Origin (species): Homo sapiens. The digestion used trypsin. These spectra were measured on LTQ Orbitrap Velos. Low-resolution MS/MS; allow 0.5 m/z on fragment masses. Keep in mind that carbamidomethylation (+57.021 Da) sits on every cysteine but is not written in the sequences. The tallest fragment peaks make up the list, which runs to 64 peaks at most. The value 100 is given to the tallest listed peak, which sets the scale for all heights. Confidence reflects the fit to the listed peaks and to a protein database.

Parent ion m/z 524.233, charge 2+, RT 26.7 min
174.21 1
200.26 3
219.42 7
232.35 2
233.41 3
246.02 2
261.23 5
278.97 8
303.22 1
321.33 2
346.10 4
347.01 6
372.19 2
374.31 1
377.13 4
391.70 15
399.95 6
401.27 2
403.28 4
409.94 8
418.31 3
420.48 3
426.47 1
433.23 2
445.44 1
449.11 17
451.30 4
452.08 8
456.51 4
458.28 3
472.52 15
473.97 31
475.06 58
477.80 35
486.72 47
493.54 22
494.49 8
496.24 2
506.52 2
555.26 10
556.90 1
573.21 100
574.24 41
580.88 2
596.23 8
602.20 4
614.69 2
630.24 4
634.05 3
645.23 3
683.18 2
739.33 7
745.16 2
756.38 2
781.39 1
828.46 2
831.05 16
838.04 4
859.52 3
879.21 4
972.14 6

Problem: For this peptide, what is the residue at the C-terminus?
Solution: That is glycine (G).

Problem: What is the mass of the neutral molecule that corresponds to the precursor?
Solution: First m/z − 1.00728, then × 2: 1046.451 Da.

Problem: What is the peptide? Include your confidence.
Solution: DTDAAVGDNIG, probability 99%

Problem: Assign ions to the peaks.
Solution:
399.95 y4-H2O
473.97 b5
475.06 y5
555.26 b6-H2O
573.21 b6
602.20 a7
630.24 b7
645.23 y7
745.16 b8
831.05 y9
972.14 b10

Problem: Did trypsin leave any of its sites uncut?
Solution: Missed sites: 0.